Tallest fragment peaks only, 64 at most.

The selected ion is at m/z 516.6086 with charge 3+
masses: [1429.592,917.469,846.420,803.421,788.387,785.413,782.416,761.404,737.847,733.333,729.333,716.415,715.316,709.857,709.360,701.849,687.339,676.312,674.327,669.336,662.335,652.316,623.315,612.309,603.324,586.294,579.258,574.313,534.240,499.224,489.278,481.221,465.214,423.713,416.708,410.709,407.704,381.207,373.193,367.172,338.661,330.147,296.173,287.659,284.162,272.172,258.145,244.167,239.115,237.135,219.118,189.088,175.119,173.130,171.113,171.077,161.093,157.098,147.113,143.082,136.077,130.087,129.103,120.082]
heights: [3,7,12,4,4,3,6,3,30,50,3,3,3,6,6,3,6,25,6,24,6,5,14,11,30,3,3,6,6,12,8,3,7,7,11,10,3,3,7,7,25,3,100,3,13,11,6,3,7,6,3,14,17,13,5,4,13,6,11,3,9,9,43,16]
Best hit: GVVHTHNSINSQVR
Est. probability: 99%
Also possible: none
Mods: none | Calculated mass: 1546.7964 Da | Precursor error: +4.9 ppm | Matched intensity: 21% | Cleavages seen: 7 of 13 | Order taken from the database: G1-V2, V3-H6, S11-V13
Labelled peaks: a(2) at 129.103, b(2) at 157.098, y(1) at 175.119, b(7)++ at 373.193, b(8)-H2O++ at 407.704, b(8)++ at 416.708, y(4) at 489.278, y(5)-NH3 at 586.294, y(5) at 603.324, b(13)++ at 687.339, y(6) at 716.415, y(7)-H2O at 785.413, y(7) at 803.421, y(8) at 917.469

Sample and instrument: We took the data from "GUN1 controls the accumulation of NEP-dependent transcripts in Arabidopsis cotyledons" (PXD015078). The specimen is from Arabidopsis thaliana. Sample details: strain: Col-0; genotype: wild type; material: seedlings (cotyledons); treatment: lincomycin; time: 6 days after sowing; extract: soluble protein fraction. Protease: trypsin. Spectrometer: Q Exactive.